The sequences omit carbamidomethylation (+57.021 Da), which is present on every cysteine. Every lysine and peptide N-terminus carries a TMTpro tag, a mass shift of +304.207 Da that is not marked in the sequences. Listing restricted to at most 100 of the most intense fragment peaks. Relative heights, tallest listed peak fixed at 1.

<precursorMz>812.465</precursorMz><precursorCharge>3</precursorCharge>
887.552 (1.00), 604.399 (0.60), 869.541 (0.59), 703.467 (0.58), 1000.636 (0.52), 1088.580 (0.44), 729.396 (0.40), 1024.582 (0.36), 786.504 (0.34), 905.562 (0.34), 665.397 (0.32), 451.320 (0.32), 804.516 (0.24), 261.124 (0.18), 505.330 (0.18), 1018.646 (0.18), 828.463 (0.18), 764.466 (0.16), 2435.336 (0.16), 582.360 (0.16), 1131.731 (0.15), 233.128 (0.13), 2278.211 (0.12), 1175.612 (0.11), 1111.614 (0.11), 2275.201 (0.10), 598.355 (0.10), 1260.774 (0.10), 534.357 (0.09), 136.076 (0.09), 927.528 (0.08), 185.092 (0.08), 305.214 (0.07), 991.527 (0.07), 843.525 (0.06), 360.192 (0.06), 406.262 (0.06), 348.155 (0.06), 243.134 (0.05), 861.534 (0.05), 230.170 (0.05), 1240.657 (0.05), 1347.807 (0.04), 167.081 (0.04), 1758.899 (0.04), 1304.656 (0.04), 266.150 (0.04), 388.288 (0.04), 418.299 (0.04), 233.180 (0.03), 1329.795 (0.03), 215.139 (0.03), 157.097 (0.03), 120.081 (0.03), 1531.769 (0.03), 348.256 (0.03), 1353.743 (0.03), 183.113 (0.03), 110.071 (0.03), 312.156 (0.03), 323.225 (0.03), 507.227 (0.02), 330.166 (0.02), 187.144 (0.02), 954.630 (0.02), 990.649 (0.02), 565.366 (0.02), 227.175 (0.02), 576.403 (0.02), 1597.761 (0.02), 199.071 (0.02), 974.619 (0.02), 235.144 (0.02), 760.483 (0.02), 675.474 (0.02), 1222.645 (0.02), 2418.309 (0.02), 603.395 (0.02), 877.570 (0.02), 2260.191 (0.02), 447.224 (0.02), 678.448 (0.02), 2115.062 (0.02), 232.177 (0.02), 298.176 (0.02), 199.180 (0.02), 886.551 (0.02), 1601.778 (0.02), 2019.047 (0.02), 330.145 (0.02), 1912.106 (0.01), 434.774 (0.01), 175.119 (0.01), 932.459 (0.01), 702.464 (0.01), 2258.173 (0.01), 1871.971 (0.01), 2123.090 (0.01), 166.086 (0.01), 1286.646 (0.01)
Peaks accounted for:
451.32 → y1+ +K
582.36 → y2+ +M
729.40 → y3+ +M[+15.9949]
828.46 → y4+ +V
991.53 → y5+ +Y
1088.58 → y6+ +P
1175.61 → y7+ +S
1304.66 → y8+ +E
406.26 → b1+ +T
505.33 → b2+ +V
604.40 → b3+ +V
703.47 → b4+ +V
804.52 → b5+ +T
905.56 → b6+ +T
1018.65 → b7+ +I
1131.73 → b8+ +L
1260.77 → b9+ +E
1347.81 → b10+ +S
665.40 → y3-CH4SO+
764.47 → y4-CH4SO+
927.53 → y5-CH4SO+
1024.58 → y6-CH4SO+
1111.61 → y7-CH4SO+
1240.66 → y8-CH4SO+
1286.65 → y8-H2O+
1353.74 → y9-CH4SO+
786.50 → b5-H2O+
887.55 → b6-H2O+
1000.64 → b7-H2O+
1329.80 → b10-H2O+
576.40 → a3+
675.47 → a4+
877.57 → a6+
990.65 → a7+
157.10 → internal SP-CO
167.08 → internal SP-H2O
185.09 → internal SP
187.14 → internal TI-CO
199.18 → internal IL-CO
215.14 → internal TI
227.18 → internal IL
233.13 → internal PY-CO
243.13 → internal LE
261.12 → internal PY
312.16 → internal LES-H2O
330.15 → internal SPY-H2O
330.17 → internal LES
348.16 → internal SPY
360.19 → internal PYV
447.22 → internal SPYV
507.23 → internal PYVM[+15.9949]
136.08 → immonium Y
305.21 → tag ion
First choice: TVVVTTILESPYVM[+15.9949]MK [80%] / TVVVTTILESPYVMM[+15.9949]K [20%]
Positional isomers that this scan does not fully resolve.
Measured neutral mass: 2434.373 Da

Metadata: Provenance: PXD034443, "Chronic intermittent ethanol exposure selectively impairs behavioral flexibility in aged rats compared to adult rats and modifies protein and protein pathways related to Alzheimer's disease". Source organism: Rattus norvegicus. Experimental condition: material: hippocampus; time: aged (70 weeks old at start); tmt mix: ethanol gavage and water gavage rats; fraction: 16. The enzyme used for digestion was trypsin. Which instrument? Q Exactive HF.